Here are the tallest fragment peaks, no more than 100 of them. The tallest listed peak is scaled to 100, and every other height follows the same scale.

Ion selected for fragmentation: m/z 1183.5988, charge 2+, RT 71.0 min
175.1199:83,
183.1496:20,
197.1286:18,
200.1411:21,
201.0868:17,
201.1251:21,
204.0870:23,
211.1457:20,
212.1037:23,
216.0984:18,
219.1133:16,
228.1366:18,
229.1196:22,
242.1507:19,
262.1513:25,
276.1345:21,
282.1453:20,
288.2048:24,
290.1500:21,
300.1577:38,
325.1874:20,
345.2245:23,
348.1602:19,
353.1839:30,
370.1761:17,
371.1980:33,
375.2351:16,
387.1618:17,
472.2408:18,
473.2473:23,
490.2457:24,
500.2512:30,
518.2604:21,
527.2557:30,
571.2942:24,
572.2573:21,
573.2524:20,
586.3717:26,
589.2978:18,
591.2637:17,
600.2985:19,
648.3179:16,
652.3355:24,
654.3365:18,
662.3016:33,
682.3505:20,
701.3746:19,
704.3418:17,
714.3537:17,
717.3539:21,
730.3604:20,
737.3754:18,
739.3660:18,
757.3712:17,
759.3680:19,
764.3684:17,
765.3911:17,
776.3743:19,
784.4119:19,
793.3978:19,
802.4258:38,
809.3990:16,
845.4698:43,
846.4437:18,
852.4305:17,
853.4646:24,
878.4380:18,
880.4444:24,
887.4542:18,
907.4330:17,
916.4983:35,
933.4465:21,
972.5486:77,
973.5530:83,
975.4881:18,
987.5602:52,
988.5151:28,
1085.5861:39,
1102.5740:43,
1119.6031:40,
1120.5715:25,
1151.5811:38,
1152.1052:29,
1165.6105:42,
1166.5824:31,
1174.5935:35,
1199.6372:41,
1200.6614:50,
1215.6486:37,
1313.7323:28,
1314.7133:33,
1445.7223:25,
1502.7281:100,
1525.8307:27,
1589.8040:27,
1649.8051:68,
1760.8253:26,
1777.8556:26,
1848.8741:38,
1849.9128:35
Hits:
  EVAAFAQFGS(+27.99)DLDAATQQLLSR - 90%
Calculated monoisotopic mass: 2365.1550 Da
Share of listed intensity explained: 35%
Bond coverage: 15 of 21
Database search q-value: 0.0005
Organism: Homo sapiens
Neutral mass: 2365.183 Da
Labelled peaks:
- 175.1199: y(1)
- 262.1513: y(2)
- 375.2351: y(3)
- 845.4698: y(7)
- 987.5602: y(9)
- 1102.5740: y(10)
- 1215.6486: y(11)
- 1445.7223: y(13)
- 1502.7281: y(14)
- 1649.8051: y(15)
- 1777.8556: y(16)
- 1848.8741: y(17)
- 229.1196: b(2)
- 300.1577: b(3)
- 371.1980: b(4)
- 518.2604: b(5)
- 589.2978: b(6)
- 717.3539: b(7)
- 714.3537: y(13)-H2O++
- 1760.8253: y(16)-NH3
- 880.4444: y(16)-H2O++
- 282.1453: b(3)-H2O
- 353.1839: b(4)-H2O
- 500.2512: b(5)-H2O
- 571.2942: b(6)-H2O
- 201.1251: a(2)
- 1174.5935: precursor-H2O++
- 242.1507: int. VAA
- 290.1500: int. AAF

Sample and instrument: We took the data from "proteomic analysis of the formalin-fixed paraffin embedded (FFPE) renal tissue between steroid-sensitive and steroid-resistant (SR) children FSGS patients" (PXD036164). Biological source: Homo sapiens. Proteolysis was carried out with trypsin. MS instrument: Q Exactive HF | fragmentation: HCD.